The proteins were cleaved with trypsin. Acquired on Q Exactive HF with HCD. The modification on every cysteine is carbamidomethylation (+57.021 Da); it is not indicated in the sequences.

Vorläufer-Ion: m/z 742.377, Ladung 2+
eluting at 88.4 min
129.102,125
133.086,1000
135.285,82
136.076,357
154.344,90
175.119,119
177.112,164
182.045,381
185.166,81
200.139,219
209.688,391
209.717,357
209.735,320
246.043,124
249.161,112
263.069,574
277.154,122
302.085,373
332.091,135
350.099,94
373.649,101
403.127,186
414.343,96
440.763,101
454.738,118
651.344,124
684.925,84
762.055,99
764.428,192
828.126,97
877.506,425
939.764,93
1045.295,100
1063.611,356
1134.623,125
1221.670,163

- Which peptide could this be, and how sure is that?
  DM[+15.9949]SASVILNNLYK (very strong, 99%)

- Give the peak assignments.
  {"129.102": "y1-H2O", "136.076": "immonium Y", "263.069": "b2", "332.091": "b3-H2O", "350.099": "b3", "403.127": "b4-H2O", "651.344": "y5", "764.428": "y6", "877.506": "y7", "1063.611": "y9", "1221.670": "y11"}